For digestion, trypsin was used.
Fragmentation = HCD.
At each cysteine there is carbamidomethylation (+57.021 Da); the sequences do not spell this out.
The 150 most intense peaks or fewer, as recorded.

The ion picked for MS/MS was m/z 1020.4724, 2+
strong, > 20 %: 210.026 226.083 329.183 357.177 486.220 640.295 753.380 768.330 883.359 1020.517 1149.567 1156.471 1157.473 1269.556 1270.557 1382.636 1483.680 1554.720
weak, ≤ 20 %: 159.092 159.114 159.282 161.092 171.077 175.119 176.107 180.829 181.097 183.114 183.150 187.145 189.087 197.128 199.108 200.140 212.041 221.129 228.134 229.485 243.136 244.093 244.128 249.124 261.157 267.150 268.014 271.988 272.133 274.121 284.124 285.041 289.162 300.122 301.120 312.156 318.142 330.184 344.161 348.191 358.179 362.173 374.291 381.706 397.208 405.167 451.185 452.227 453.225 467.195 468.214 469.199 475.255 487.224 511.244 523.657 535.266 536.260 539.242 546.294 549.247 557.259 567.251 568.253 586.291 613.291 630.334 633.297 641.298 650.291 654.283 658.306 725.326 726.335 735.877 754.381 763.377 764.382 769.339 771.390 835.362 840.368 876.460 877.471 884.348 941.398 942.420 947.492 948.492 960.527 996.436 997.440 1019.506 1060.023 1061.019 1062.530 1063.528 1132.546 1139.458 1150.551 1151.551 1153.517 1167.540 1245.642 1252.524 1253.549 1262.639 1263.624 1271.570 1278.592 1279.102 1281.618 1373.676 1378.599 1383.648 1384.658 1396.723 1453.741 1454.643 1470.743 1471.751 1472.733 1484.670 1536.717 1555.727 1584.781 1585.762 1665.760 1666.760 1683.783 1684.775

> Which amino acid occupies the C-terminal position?
The residue is arginine (R).

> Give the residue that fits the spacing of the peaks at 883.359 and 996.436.
Gap 113.077: leucine or isoleucine (L/I), residue mass 113.084.

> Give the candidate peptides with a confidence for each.
[+42.0106]-SNIEATIICIDNSDYNR, probability 0.99

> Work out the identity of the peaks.
y10 (1269.556); b3 (357.177); y9 (1156.471); b4 (486.220); b6-H2O (640.295); y10 iso1 (1270.557); a3 (329.183); b2-H2O (226.083); y6 (768.330); y9 iso1 (1157.473); y12 (1483.680); y11 (1382.636); b7-H2O (753.380); y7 (883.359); y13 (1554.720); b5 (557.259); b2 (244.093); y8 (996.436); y3 (452.227); y14 (1683.783); y11 iso1 (1383.648); y1 (175.119); b6-H2O iso1 (641.298); y13 iso1 (1555.727); y14-H2O iso1 (1666.760); b3 iso1 (358.179); b6 (658.306); b4 iso1 (487.224); y10-NH3 (1252.524); y8 iso1 (997.440); b5-H2O (539.242); y14-H2O (1665.760); y2 (289.162); y6 iso1 (769.339); y10 iso2 (1271.570); y5 (654.283); y13-H2O (1536.717); b4-NH3 (469.199); y4 (567.251); a3 iso1 (330.184); internal NI (228.134); internal IE (243.136); b7-H2O iso1 (754.381); y11 iso2 (1384.658); b7 (771.390); b4-H2O (468.214); internal NI-CO (200.140); y2-NH3 (272.133); y4 iso1 (568.253); internal IC (274.121); y4-H2O (549.247)
Likely interfering peptide: FTSNYEPTYIAWNPIQNHIFSSADNK, charge 3, m/z 1019.82; its peaks: b2 (249.124); y2 (261.157); y10 (1132.546); y12 (1373.676); y13 (1470.743); y14 (1584.781); b14 (1684.775)